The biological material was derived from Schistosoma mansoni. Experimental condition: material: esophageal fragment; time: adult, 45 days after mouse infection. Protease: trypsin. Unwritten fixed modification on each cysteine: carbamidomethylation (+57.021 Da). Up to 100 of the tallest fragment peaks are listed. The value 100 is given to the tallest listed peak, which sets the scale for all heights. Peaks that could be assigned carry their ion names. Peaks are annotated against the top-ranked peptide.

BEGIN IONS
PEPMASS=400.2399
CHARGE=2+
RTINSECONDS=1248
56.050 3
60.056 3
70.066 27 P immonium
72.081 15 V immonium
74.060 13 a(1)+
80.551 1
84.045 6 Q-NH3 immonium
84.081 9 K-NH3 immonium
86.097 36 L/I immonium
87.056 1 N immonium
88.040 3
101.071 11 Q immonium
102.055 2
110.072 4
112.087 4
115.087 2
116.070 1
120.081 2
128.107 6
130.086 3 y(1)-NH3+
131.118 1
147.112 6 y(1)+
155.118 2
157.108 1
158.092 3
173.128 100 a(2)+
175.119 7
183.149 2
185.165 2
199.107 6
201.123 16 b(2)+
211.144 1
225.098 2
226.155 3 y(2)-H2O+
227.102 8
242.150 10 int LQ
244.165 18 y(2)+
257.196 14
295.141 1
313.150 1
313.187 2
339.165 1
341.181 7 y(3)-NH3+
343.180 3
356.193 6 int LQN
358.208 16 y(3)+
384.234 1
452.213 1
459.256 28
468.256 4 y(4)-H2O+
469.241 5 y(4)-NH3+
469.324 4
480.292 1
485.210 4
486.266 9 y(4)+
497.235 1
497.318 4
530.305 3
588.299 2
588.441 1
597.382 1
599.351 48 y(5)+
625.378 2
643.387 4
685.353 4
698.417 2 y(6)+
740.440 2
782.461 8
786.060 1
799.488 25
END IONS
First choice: TVLQNPK
Reliability: 0.90
Molecular formula: C35H62N10O11
Calculated monoisotopic mass: 798.4600 Da
Share of listed intensity explained: 67%
Cleavages seen: 6 of 6
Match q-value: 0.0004
Source protein: Phosphatidylinositol transfer protein (A0A3Q0KMP2)
Residues: 109-115
Likely interfering peptide: RLGGLQR, charge 2, m/z 400.25; its peaks: 175.119 = y(1)+; 384.234 = b(4)+; 497.318 = b(5)+; 530.305 = y(5)+; 625.378 = b(6)+; 643.387 = y(6)+